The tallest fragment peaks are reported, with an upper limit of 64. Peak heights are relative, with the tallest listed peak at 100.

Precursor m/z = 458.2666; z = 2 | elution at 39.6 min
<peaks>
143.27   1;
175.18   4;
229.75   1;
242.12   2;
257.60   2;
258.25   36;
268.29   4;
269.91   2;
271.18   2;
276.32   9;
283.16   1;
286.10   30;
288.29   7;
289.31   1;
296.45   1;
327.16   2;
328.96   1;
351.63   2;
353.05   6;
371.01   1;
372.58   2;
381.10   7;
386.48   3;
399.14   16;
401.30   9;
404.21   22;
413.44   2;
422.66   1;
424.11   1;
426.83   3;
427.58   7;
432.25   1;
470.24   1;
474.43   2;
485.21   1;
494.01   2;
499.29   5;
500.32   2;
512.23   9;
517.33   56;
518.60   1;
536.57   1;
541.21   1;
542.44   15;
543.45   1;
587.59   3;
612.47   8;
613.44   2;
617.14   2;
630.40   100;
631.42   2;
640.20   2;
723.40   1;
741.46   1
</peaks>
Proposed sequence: (+57.02)-DLLLQTR 0.70; D(+57.02)LLLQTR 0.10
Too few site-determining ions to place the modification firmly.
Measured neutral mass: 914.519 Da
Labelled peaks, assuming the first: 630.40 -> y5 | 517.33 -> y4 | 258.25 -> a2 | 286.10 -> b2 | 404.21 -> y3 | 399.14 -> b3 | 512.23 -> b4 | 276.32 -> y2 | 381.10 -> b3-H2O | 499.29 -> y4-H2O | 175.18 -> y1 | 268.29 -> b2-H2O | 640.20 -> b5 | 631.42 -> y5+i

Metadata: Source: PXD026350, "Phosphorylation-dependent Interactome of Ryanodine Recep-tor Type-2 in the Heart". Sample organism: Mus musculus. Sample conditions: material: heart ventricle lysate; treatment: anti-RyR2 antibody. Proteins were digested with trypsin. Instrument and fragmentation method: LTQ Orbitrap Discovery, CID. Fragment m/z values are accurate only to about 0.5.